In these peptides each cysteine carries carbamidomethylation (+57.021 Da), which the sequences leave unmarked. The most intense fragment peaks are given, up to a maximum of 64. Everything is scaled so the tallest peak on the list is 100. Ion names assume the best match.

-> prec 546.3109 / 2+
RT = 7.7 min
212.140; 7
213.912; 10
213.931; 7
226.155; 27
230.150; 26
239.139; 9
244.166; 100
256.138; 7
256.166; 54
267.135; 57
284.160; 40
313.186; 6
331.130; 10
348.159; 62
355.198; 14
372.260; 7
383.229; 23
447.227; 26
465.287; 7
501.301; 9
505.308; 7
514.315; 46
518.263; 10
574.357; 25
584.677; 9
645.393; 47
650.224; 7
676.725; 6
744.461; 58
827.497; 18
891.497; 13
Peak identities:
244.17: y2
372.26: y3
574.36: y5
645.39: y6
744.46: y7
891.50: y8
348.16: b2
447.23: b3
518.26: b4
226.16: y2-H2O
827.50: y8-CH4SO
284.16: b2-CH4SO
331.13: b2-NH3
383.23: b3-CH4SO
212.14: internal-TK-H2O
230.15: internal-TK
Sequences that fit: {"K[+72.0211]M[+15.9949]VATTKPK": "likely, 75%"}
Neutral mass: 1090.607 Da

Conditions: The material is from Homo sapiens. Sample conditions: strain: HepG2; material: cells; health: hepatoblastoma; genotype: SIRT1 knockout; extract: lysine lactylation peptide enrichment (pan anti-Kla). Proteins were digested with trypsin. The instrument was Q Exactive HF, and the fragmentation method was HCD.